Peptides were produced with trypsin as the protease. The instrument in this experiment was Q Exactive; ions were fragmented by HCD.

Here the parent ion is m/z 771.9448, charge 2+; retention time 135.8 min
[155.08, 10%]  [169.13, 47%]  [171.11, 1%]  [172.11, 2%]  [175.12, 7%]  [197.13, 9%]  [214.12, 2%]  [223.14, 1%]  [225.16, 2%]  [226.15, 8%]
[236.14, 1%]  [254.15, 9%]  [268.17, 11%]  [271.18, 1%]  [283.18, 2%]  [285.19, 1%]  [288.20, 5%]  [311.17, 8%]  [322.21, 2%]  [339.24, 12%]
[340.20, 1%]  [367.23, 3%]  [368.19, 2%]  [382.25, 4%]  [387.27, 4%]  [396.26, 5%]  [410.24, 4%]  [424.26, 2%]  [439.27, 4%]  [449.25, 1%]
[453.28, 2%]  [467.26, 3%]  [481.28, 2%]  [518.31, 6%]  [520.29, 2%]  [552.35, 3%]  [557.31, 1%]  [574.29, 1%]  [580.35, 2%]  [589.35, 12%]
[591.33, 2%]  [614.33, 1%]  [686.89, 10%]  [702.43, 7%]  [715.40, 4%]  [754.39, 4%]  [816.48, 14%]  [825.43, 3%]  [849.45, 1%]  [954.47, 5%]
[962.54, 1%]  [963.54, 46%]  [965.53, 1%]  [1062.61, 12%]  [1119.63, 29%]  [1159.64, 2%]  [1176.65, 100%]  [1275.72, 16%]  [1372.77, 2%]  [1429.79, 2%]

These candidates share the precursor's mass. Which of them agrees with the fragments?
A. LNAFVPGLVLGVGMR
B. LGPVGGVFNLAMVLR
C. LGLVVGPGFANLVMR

Candidate B.

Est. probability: 99%
What each peak is:
175.12  y1
288.20  y2
387.27  y3
518.31  y4
589.35  y5
702.43  y6
816.48  y7
963.54  y8
1062.61  y9
1119.63  y10
1176.65  y11
1275.72  y12
1372.77  y13
686.89  y13^2
1429.79  y14
715.40  y14^2
171.11  b2
268.17  b3
367.23  b4
424.26  b5
481.28  b6
580.35  b7
271.18  y2-17
1159.64  y11-17
339.24  a4
396.26  a5
453.28  a6
552.35  a7
155.08  internal GP
169.13  internal PV-28
197.13  internal PV
214.12  internal VGG
254.15  internal GPV
311.17  internal GPVG
410.24  internal PVGGV
557.31  internal PVGGVF
Probable co-eluting peptide: FKPFTVEIVDSVEAYATMLR, charge 3, m/z 772.74; its peaks: b4 520.29, y5 591.33, y6 754.39, y7 825.43, b7 849.45, y8 954.47